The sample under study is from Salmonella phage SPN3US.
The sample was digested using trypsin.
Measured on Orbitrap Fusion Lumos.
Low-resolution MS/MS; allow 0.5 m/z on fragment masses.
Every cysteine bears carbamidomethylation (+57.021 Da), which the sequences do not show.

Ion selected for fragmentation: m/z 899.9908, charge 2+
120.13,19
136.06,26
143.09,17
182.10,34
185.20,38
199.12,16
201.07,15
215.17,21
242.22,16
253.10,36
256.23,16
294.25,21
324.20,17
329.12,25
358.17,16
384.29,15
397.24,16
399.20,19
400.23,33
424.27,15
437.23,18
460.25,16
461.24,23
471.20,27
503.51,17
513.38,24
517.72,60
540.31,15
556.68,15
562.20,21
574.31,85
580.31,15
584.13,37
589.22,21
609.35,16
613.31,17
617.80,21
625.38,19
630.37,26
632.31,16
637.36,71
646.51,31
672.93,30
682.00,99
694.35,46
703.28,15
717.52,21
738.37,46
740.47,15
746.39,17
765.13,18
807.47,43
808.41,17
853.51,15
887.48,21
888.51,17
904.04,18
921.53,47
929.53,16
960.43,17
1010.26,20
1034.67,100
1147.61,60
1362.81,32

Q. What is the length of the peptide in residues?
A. Residues: 19.

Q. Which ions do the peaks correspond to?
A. {"y1": 182.10, "y2": 253.10, "y3": 324.20, "y15": 1362.81, "b7": 694.35, "b8": 807.47, "b10": 921.53, "b10(2+)": 461.24, "b11": 1034.67, "b11(2+)": 517.72, "b12": 1147.61, "b12(2+)": 574.31, "b14(2+)": 646.51, "b15(2+)": 682.00, "b16(2+)": 738.37, "a3": 294.25, "y4 or b4": 437.23, "Y immonium": 136.06, "b8 M+1": 808.41}

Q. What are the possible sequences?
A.
1. HLADTGVLGGIISGAIAAY - near certain, 99%

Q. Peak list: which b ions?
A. b7, b8, b10, b11, b12, b14, b15 and b16.